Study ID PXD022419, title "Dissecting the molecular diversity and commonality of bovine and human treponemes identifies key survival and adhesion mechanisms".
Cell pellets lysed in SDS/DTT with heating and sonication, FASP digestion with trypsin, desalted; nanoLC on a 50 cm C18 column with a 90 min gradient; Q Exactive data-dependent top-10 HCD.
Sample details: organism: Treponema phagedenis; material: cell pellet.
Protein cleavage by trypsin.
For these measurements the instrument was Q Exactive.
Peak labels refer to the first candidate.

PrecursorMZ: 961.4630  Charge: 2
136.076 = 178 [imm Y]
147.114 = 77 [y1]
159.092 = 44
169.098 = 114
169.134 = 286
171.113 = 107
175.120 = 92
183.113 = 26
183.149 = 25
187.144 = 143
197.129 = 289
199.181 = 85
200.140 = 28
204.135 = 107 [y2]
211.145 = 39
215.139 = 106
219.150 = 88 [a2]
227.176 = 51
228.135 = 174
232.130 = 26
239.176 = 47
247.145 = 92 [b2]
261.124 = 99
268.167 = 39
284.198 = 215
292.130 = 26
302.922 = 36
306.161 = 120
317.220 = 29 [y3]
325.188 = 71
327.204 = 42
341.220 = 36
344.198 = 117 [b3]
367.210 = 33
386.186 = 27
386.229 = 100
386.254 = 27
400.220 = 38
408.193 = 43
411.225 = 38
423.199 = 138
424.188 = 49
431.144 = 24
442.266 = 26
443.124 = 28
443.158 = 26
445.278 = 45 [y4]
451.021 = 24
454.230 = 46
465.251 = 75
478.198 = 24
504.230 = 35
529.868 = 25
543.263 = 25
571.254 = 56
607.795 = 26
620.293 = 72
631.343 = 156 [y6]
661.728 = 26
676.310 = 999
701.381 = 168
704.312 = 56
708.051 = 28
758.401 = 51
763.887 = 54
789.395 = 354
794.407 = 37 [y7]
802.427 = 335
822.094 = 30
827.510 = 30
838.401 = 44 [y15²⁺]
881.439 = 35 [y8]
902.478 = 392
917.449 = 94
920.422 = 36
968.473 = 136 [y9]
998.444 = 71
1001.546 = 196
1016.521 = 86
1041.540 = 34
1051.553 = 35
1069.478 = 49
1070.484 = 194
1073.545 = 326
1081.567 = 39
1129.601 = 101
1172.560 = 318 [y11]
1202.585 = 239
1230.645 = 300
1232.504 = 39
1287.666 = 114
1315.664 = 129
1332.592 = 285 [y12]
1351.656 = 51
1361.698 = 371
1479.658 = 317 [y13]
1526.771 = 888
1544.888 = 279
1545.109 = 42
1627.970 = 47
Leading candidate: VFPVFC(+57.02)GFSSYGEQIGK
Estimated probability: 99%
Calculated monoisotopic mass: 1920.9080 Da
Cleavages seen: 13 of 16
Probably mixed in: GLLLPNLEGVDTPAMQVR, charge 2, m/z 962.03; its peaks: b2 171.113, y1 175.120, b3 284.198, y6 701.381, y7 802.427, y8 917.449, y9 1016.521, y10 1073.545, y11 1202.585, y12 1315.664, y14 1526.771